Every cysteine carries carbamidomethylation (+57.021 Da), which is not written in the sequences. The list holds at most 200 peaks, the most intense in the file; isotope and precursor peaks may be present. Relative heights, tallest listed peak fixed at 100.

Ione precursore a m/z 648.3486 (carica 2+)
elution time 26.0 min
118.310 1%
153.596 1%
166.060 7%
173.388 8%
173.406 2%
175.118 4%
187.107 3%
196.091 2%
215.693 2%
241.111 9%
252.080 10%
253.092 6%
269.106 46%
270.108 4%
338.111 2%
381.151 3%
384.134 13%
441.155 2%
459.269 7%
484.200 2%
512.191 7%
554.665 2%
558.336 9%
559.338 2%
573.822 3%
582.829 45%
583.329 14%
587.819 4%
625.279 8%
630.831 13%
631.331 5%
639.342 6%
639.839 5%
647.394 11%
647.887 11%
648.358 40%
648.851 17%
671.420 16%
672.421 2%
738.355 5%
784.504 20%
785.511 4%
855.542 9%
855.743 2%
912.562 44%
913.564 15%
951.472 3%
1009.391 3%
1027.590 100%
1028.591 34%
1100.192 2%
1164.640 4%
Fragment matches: 175.118 (y(1)); 459.269 (y(4)); 558.336 (y(5)); 671.420 (y(6)); 784.504 (y(7)); 855.542 (y(8)); 912.562 (y(9)); 1027.590 (y(10)); 1164.640 (y(11)); 582.829 (y(11)^2); 269.106 (b(2)); 384.134 (b(3)); 441.155 (b(4)); 512.191 (b(5)); 625.279 (b(6)); 738.355 (b(7)); 951.472 (b(9)); 573.822 (y(11)-H2O^2); 241.111 (a(2)); 484.200 (a(5)); 639.342 (parent-H2O^2); 253.092 (int HD); 381.151 (int HDGA); 270.108 (b(2) M+1); 559.338 (y(5) M+1); 583.329 (y(11)^2 M+1); 639.839 (parent-H2O^2 M+1); 672.421 (y(6) M+1); 785.511 (y(7) M+1); 913.564 (y(9) M+1); 1028.591 (y(10) M+1)
Matches:
1. MHDGALLVNVAR 99%
PTMs: none
Mass error: +0.8 ppm
Share of listed intensity explained: 75%
Backbone bonds with an ion: 10 of 11
Organism: Ferrimicrobium acidiphilum
Precursor neutral mass: 1294.683 Da
Order not shown by the fragments: V10-A11

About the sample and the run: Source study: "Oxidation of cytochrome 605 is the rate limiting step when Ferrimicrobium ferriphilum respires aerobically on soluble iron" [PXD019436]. Origin (species): Ferrimicrobium acidiphilum DSM 19497. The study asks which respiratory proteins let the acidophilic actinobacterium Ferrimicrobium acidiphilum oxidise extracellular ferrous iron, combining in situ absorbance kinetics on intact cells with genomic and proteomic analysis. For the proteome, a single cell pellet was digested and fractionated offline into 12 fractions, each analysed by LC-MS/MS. Sample conditions: run type: fraction series; strain: DSM 19497; material: cells; fraction: basic reverse phase fraction 10. Proteolytic enzyme: trypsin. Instrument: Orbitrap Fusion; fragmentation: HCD.